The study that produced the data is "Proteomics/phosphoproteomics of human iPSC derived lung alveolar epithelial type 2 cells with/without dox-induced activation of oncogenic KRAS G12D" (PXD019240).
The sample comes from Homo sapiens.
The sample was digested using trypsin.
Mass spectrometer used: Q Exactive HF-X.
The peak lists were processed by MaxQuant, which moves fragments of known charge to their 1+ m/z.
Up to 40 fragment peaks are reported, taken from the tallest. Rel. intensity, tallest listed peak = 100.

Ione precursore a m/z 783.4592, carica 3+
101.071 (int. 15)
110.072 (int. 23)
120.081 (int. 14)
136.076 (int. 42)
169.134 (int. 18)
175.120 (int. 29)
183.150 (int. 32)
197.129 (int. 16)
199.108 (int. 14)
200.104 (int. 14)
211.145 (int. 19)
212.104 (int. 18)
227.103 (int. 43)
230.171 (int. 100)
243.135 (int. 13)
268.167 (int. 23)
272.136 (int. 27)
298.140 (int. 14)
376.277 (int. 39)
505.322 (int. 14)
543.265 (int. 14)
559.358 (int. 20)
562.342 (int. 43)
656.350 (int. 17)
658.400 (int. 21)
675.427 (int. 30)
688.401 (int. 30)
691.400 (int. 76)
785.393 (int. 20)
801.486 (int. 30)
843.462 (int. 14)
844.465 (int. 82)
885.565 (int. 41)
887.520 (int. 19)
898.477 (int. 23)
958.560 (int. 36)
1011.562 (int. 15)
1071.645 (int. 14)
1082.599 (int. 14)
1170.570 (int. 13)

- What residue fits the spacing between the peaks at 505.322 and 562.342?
  The interval measures 57.020 and matches glycine (G), residue mass 57.021.

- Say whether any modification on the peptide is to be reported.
  Yes, it is modified: acetylation on the N-terminus, a TMT 6/10/11-plex tag on K4 and a TMT 6/10/11-plex tag on K17.

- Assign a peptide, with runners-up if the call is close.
  (+42.01)-AGYK(+229.16)PVAIQTYPILGEK(+229.16) [99%]

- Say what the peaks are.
  Q immonium at 101.071, Y immonium at 136.076, intact tag at 230.171, int PVA at 268.167, y1+ at 376.277, y2+ at 505.322, y3+ at 562.342, y4-NH3+ at 658.400, y4+ at 675.427, b4+ at 691.400, y6+ at 885.565, b6+ at 887.520, b7+ at 958.560, b8+ at 1071.645

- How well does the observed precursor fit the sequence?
  Referenced to the computed m/z of 783.4592, the error is 0.0 ppm.

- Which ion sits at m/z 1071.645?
  m/z 1071.645 is identified as b8+, representing the first 8 residues (AGYKPVAI), charge 1+.